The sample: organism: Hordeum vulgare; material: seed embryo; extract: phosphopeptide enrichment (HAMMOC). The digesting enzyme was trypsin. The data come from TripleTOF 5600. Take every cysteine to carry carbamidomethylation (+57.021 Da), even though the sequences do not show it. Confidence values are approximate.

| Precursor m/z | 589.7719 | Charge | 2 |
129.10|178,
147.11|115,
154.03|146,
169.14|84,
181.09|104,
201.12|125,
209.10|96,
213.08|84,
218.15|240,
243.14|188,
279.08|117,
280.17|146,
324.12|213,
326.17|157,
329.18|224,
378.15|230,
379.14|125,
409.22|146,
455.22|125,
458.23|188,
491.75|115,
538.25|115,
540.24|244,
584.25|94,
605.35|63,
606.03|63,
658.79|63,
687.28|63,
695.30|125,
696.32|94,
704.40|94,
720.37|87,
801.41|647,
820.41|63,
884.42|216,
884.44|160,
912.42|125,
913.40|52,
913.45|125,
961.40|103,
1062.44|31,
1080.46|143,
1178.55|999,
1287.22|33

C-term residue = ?
K, that is, lysine.

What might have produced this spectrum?
VPT(ph)PDLEEAK - good, 95%

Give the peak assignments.
y1 147.11, y2 218.15, y7 801.41, y9^2 540.24, b3 378.15, b8 961.40, y2-NH3 201.12, y3-H2O 329.18, y4-H2O 458.23, y8-H3PO4 884.44, y9-NH3 1062.44, b3-H3PO4 280.17, a2 169.14, parent 1178.55, internal PDLE 455.22

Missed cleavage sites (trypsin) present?
Zero missed sites.